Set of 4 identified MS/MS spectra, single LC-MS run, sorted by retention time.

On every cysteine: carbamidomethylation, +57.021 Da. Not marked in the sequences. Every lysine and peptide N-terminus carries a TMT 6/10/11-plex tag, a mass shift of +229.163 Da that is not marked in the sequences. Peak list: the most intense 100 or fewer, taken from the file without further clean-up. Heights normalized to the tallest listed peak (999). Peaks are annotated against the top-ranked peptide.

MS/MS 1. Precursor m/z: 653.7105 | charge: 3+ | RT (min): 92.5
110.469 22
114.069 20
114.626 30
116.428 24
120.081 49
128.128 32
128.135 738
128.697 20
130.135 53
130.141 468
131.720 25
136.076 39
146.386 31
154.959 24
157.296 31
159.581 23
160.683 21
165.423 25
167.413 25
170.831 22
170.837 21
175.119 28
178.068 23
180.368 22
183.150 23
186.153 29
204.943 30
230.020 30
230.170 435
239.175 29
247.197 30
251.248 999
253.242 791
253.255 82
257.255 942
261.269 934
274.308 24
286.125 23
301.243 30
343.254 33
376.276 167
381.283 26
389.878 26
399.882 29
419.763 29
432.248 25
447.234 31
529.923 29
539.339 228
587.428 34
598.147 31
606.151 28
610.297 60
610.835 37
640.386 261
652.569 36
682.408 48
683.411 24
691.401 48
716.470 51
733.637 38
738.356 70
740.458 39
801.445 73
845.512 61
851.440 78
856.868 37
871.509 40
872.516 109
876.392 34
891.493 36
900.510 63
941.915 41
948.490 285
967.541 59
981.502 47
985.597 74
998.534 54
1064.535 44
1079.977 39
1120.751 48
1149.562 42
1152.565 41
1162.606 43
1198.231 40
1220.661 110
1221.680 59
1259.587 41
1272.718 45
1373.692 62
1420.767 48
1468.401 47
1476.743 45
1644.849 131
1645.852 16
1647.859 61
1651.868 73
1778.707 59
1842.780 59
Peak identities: y1 = 376.276, y2 = 539.339, y3 = 640.386, y7 = 967.541, b1 = 587.428, b2 = 716.470, b3 = 845.512, b7 = 1220.661, b7^2+ = 610.835, Imm-F = 120.081, Imm-Y = 136.076, whole tag = 230.170, reporter ion = 128.128, reporter ion = 128.135, reporter ion = 130.135, reporter ion = 130.141
Peptide: KEEFGGNVTYK
Est. probability: 0.90
Intensity explained: 28%
Protein: Tyrosine--tRNA ligase (MGAL_10B057028, A0A8B6CQ86)
Position in protein: 285-295
Neutral mass: 1958.110 Da

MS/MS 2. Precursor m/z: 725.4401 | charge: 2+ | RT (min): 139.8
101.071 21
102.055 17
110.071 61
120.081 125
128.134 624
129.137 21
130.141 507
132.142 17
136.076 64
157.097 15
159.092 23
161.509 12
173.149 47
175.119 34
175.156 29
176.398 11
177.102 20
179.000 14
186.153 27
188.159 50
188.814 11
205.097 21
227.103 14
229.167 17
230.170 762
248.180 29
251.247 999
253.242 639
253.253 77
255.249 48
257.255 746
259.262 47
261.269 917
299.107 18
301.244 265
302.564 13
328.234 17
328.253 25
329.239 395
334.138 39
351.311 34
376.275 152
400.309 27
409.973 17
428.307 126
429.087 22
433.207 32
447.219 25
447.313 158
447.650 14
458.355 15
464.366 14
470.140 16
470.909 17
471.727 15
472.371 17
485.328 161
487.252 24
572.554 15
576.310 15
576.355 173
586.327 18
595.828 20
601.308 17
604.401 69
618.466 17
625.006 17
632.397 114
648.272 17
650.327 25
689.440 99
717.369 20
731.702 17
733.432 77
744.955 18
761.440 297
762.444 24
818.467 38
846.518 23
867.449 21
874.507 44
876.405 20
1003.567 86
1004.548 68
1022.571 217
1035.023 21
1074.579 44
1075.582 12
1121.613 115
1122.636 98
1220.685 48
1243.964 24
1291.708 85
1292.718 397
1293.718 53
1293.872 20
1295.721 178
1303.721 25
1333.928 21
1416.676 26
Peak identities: y1 = 376.275, y2 = 447.313, y3 = 576.355, y4 = 689.440, y7 = 1022.571, b1 = 329.239, b2 = 428.307, b3 = 485.328, b4 = 632.397, b5 = 761.440, b7 = 1003.567, a1 = 301.244, a2 = 400.309, a4 = 604.401, int GFE = 334.138, int VGFE = 433.207, Imm-E = 102.055, Imm-F = 120.081, whole tag = 230.170, reporter ion = 128.134, reporter ion = 129.137, reporter ion = 130.141, b5 iso1 = 762.444
Peptide: VVGFEIEAK
Est. probability: 0.99
Intensity explained: 43%
Protein: Transmembrane 9 superfamily member (MGAL_10B019171, A0A8B6BSY8)
Position in protein: 185-193
Neutral mass: 1448.866 Da

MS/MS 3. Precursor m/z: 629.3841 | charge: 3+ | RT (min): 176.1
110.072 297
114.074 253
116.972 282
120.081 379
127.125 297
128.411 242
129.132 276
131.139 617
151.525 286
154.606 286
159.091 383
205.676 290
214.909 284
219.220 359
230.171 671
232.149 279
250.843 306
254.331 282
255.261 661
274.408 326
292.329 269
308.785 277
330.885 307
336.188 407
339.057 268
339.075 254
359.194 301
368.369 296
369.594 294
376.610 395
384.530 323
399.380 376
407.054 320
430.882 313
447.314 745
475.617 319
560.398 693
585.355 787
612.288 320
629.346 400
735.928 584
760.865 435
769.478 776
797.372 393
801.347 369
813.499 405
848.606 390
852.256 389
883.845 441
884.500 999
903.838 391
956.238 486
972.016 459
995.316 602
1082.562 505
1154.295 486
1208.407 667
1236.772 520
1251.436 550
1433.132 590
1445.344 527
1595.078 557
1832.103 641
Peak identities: y2 = 447.314, y3 = 560.398, b3 = 585.355, b5 = 769.478, b6 = 884.500, b8-H2O = 1082.562, whole tag = 230.171, reporter ion = 127.125, reporter ion = 129.132, reporter ion = 131.139
Peptide: IQNIADESLLLAK
Est. probability: 0.90
Intensity explained: 24%
Neutral mass: 1885.130 Da

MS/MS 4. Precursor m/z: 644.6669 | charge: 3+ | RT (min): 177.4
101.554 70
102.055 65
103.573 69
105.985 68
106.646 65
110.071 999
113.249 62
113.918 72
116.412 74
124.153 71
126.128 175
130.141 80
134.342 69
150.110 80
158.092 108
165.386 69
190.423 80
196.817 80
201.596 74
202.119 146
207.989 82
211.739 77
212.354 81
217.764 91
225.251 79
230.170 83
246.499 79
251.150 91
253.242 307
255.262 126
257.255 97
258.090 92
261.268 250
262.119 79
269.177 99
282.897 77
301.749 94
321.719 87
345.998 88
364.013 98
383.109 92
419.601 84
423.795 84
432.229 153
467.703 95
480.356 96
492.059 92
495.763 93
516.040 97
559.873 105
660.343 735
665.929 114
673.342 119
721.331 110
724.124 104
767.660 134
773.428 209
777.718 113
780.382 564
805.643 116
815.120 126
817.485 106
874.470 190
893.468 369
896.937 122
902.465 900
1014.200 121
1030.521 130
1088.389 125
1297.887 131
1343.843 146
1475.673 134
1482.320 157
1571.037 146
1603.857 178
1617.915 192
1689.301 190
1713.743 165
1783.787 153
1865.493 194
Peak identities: y6 = 780.382, y7 = 893.468, y8 = 1030.521, b2 = 432.229, b4 = 660.343, b5 = 773.428, b6 = 902.465, y1-NH3 = 158.092, a6 = 874.470, Imm-E = 102.055, Imm-H = 110.071, whole tag = 230.170, reporter ion = 126.128, reporter ion = 130.141
Peptide: SDLDLEHLLFNACR
Est. probability: 0.90
Intensity explained: 40%
Neutral mass: 1930.979 Da

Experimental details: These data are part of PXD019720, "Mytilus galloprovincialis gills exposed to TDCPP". The specimen is from Mytilus galloprovincialis. Sample details: run type: fraction series; material: gills; mixed conditions: control, solvent control (acetone) and TDCPP 10 µg/L at 7 and 28 days; extract: high pH reversed-phase peptide fraction; fraction: fraction 5. Protease: trypsin. Instrument used: LTQ Orbitrap Elite.